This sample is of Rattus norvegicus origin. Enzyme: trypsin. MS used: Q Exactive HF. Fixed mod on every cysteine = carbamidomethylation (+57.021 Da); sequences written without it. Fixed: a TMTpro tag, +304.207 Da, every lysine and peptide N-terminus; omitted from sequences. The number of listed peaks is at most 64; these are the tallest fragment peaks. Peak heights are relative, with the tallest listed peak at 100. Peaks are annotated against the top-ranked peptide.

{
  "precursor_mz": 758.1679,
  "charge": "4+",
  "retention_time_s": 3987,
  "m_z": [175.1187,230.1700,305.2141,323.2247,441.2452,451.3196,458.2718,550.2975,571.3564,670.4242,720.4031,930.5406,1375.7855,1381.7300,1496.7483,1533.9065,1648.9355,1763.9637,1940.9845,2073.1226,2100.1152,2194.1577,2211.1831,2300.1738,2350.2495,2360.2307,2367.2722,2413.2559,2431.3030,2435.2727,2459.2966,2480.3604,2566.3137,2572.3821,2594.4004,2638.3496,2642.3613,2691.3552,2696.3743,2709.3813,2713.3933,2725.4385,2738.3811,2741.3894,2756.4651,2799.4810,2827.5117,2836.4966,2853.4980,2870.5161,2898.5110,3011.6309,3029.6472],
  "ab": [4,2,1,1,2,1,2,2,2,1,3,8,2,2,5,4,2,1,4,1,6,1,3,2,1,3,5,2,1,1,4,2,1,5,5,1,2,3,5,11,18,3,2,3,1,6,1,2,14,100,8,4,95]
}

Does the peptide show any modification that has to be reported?
None to report.

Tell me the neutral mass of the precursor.
That works out to 3028.642 Da: (m/z − 1.00728) × 4.

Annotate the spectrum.
175.1187 y1 | 458.2718 y4 | 571.3564 y5 | 670.4242 y6 | 930.5406 y8 | 1533.9065 y11 | 1648.9355 y12 | 1763.9637 y13 | 2211.1831 y17 | 2367.2722 y19 | 2480.3604 y20 | 2594.4004 y21 | 550.2975 b2 | 720.4031 b4 | 1381.7300 b10 | 1496.7483 b11 | 2100.1152 b14 | 2360.2307 b16 | 2459.2966 b17 | 2572.3821 b18 | 2756.4651 b20 | 441.2452 y4-NH3 | 2194.1577 y17-NH3 | 2350.2495 y19-NH3 | 2431.3030 a17 | 3029.6472 prec | 305.2141 tag ion

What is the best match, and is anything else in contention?
  MNLGVGAYRDDNGKPYVLPSVR (very strong, 99%)